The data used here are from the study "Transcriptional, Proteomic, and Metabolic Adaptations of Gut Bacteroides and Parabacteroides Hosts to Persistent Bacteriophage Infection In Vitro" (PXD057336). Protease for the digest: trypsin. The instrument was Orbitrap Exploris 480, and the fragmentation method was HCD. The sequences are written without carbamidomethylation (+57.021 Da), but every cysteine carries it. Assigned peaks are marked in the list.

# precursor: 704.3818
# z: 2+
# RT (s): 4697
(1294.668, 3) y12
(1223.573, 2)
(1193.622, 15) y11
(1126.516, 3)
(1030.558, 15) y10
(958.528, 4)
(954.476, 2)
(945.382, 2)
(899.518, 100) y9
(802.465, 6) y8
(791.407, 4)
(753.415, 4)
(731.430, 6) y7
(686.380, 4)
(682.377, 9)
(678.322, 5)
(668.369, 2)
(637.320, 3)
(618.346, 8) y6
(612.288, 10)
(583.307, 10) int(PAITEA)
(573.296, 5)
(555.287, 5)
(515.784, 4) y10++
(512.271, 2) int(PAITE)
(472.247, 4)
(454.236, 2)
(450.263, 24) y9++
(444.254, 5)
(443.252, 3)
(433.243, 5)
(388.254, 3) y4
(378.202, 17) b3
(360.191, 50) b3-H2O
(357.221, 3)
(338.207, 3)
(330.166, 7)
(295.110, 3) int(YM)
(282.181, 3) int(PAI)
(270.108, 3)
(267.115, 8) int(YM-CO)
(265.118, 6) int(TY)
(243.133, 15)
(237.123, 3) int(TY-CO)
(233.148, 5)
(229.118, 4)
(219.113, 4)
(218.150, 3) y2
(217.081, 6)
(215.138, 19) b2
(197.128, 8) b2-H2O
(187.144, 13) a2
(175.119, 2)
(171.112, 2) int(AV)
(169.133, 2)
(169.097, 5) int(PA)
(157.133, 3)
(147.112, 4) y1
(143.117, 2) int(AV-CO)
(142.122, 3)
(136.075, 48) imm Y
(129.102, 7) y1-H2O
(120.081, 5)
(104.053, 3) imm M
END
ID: LTYMPAITEAVAK [0.99]
Molecular formula: C64H106N14O19S; Theoretical neutral mass: 1406.7479 Da; Cleavages seen: 10 of 12; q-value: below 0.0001; Neutral mass: 1406.749 Da; Residues whose order the peaks leave open: T8-E9, A10-V11